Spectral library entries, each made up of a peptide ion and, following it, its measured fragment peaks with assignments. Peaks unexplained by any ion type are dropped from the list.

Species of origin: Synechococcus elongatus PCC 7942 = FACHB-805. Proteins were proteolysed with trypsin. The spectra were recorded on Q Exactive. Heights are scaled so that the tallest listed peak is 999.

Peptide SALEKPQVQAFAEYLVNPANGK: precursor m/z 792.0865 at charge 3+
101.071|148 <Imm-Q>
102.055|86 <Imm-E>
120.081|852 <Imm-F>
129.102|424 <y1-H2O>
131.082|313 <a2>
136.076|573 <Imm-Y>
141.102|72 <internal PA-CO>
159.076|303 <b2>
169.097|80 <internal PA>
191.118|188 <internal AF-CO>
200.103|58 <internal QA>
201.087|215 <internal AE>
204.134|147 <y2>
212.103|108 <internal NP>
214.119|65 <internal VN>
219.113|215 <internal AF>
226.119|201 <internal PQ>
228.134|60 <internal QV>
240.134|141 <internal EK-H2O>
243.134|118 <internal LE>
249.160|124 <internal YL-CO>
258.145|66 <internal EK>
265.118|60 <internal EY-CO>
272.160|193 <b3>
277.154|75 <internal YL>
283.140|260 <internal NPA>
293.113|76 <internal EY>
301.150|100 <y3-NH3>
318.177|346 <y3>
325.187|158 <internal PQV>
340.162|58 <internal PANG>
348.156|84 <internal FAE>
364.150|76 <internal AEY>
389.214|86 <y4>
401.204|157 <b4>
453.245|124 <internal PQVQ>
453.281|69 <internal KPQV>
469.239|194 <y5-NH3>
486.267|999 <y5>
491.272|100 <b9²⁺>
524.283|88 <internal PQVQA>
526.790|207 <b10²⁺>
583.282|139 <y6-NH3>
600.309|489 <y6>
699.378|417 <y7>
754.409|113 <b7>
812.462|247 <y8>
853.480|127 <b8>
975.524|130 <y9>
981.535|93 <b9>
1052.571|214 <b10>
1104.566|101 <y10>
1175.607|80 <y11>
1199.635|59 <b11>
1399.725|66 <b13>
1400.717|75 <b13 M+1>
Confidence: 0.99

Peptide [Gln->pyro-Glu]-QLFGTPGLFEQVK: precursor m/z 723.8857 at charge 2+
101.071|54 <Imm-Q>
120.081|999 <Imm-F>
129.102|40 <y1-H2O>
130.086|51 <y1-NH3>
131.082|39 <internal GT-CO>
147.113|72 <y1>
155.081|98 <internal PG>
159.076|172 <internal GT>
197.129|56 <a2>
205.097|69 <internal FG>
225.123|28 <b2>
228.135|20 <internal QV>
240.098|23 <internal EQ-H2O>
246.181|35 <y2>
258.109|29 <internal EQ>
268.165|80 <internal PGL>
277.118|41 <internal FE>
288.134|107 <internal FGT-H2O>
306.145|70 <internal FGT>
344.197|41 <a3>
356.229|36 <y3-H2O>
357.213|37 <y3-NH3>
372.192|141 <b3>
374.240|31 <y3>
405.176|58 <internal FEQ>
415.234|39 <internal PGLF>
429.212|52 <b4>
459.258|74 <y8²⁺>
485.269|28 <y4-H2O>
503.283|64 <y4>
512.251|39 <b5-H2O>
529.288|30 <y10-H2O²⁺>
530.262|44 <b5>
544.277|58 <internal PGLFE>
650.350|97 <y5>
672.335|68 <internal PGLFEQ>
763.432|30 <y6>
820.456|108 <y7>
900.489|17 <y8-NH3>
917.507|341 <y8>
Confidence: 0.99

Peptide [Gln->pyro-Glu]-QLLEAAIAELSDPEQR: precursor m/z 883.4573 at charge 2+
243.134|265 <internal LE>
303.177|228 <y2>
338.207|365 <b3>
467.250|287 <b4>
529.273|999 <y4>
538.286|416 <b5>
609.325|379 <b6>
844.413|183 <y7>
1044.490|285 <y9>
Confidence: 0.90

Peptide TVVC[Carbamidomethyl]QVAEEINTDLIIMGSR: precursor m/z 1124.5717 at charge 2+
173.129|539 <a2>
175.119|318 <y1>
201.123|999 <b2>
260.106|319 <internal VC[Carbamidomethyl]>
289.096|662 <internal C[Carbamidomethyl]Q>
300.191|387 <b3>
319.172|360 <y3>
388.165|750 <internal VC[Carbamidomethyl]Q>
450.212|184 <y4>
563.297|328 <y5>
789.459|332 <y7>
1119.585|539 <y10>
1232.657|403 <y11>
1361.710|620 <y12>
1490.753|631 <y13>
1561.788|938 <y14>
1660.840|288 <y15>
Confidence: 0.99